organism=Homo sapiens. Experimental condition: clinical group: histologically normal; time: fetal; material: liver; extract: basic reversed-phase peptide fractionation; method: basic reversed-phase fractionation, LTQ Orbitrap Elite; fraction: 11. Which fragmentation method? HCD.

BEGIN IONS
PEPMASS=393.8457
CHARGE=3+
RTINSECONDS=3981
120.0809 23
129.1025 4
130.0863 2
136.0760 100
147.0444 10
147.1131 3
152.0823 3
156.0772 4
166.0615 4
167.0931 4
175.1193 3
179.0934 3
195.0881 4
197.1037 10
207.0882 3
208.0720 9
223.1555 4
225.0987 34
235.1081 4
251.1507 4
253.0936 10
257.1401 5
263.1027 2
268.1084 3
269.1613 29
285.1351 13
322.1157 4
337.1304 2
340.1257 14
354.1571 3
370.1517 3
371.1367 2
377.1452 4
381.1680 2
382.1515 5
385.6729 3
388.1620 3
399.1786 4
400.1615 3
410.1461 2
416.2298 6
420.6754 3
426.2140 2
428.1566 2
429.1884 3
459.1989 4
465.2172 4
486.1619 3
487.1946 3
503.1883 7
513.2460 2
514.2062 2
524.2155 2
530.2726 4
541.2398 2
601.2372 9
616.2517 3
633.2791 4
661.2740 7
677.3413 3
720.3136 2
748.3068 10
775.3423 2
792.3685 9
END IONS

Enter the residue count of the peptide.
The peptide is 9 residues long.

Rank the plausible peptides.
YSHDFNFHI 99%

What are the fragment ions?
- F immonium, 120.0809
- Y immonium, 136.0760
- int SH-CO, 197.1037
- int SH-H2O, 207.0882
- int SH, 225.0987
- int DF-CO, 235.1081
- y2-H2O, 251.1507
- int HD, 253.0936
- int FH-CO, 257.1401
- int DF, 263.1027
- y2, 269.1613
- int FH, 285.1351
- int SHD-H2O, 322.1157
- int SHD, 340.1257
- b3-H2O, 370.1517
- int DFN, 377.1452
- b3, 388.1620
- int NFH, 399.1786
- int HDF, 400.1615
- y3, 416.2298
- y7^2, 465.2172
- int SHDF, 487.1946
- b4, 503.1883
- y4-NH3, 513.2460
- int HDFN, 514.2062
- int DFNF, 524.2155
- y4, 530.2726
- y5, 677.3413
- y6-NH3, 775.3423
- y6, 792.3685

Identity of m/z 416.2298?
The peak at m/z 416.2298 is the ion y3, which here means the last 3 residues (FHI), charge 1+.

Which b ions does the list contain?
b3 and b4.

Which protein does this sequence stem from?
Hypoxia up-regulated protein 1 (HYOU1, Q9Y4L1), residues 487 to 495.